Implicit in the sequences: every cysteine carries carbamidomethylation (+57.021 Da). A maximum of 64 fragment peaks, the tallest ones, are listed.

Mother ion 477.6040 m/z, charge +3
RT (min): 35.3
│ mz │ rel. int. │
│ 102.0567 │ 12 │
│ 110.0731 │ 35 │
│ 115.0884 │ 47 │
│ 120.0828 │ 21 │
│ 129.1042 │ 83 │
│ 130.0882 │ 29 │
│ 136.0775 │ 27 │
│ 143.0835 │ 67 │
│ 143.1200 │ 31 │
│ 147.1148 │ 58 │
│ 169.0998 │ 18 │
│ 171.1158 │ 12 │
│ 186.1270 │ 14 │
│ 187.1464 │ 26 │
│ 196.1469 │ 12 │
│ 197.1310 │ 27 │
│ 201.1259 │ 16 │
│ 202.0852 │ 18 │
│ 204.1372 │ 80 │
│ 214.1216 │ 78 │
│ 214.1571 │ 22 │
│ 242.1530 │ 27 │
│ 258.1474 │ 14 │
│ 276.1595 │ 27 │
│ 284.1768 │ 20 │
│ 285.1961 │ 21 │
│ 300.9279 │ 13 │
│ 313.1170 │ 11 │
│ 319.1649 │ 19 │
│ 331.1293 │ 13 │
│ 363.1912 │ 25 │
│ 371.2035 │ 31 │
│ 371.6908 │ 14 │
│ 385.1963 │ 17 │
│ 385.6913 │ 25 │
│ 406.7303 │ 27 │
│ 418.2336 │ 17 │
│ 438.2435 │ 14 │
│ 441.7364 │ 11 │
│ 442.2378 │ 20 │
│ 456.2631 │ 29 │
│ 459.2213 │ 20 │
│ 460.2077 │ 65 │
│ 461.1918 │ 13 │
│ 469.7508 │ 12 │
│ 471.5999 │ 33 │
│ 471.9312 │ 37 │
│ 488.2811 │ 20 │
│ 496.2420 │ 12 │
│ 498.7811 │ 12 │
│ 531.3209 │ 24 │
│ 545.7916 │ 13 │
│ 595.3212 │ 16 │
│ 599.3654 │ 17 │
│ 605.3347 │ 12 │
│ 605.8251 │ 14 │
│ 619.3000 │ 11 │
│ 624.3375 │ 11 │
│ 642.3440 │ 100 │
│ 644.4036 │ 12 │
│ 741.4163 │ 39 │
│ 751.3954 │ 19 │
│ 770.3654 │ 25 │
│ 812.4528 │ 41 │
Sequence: QLVN(deam)HGHILVDGK
Reliability: 98%
Other possibilities: none close
Modifications: deamidation on N4
Chemical formula: C63H103N19O19
Calculated monoisotopic mass: 1429.7678 Da
Matched intensity: 39%
Bonds covered: 9 of 12
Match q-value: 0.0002
Precursor neutral mass: 1429.790 Da
Stretches of unproven order: Q1-L2, H5-H7
Matched peaks:
  110.0731 imm(H)
  129.1042 y1-H2O
  130.0882 y1-NH3
  147.1148 y1
  186.1270 y2-H2O
  204.1372 y2
  214.1571 a2
  242.1530 b2
  319.1649 y3
  385.1963 b7-H2O++
  385.6913 b7-NH3++
  418.2336 y4
  438.2435 b4-H2O
  441.7364 b8-H2O++
  471.5999 precursor-H2O+++
  471.9312 precursor-NH3+++
  488.2811 y9++
  531.3209 y5
  545.7916 y10++
  595.3212 y11++
  605.3347 b11-H2O++
  605.8251 b11-NH3++
  644.4036 y6
  770.3654 b7-NH3

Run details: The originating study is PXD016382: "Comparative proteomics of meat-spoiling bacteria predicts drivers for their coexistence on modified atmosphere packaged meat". Experimental condition: material: bacterial cells; medium: meat simulation medium; time: exponential growth phase. Protein cleavage by trypsin. Which instrument and fragmentation? Q Exactive HF-X and HCD.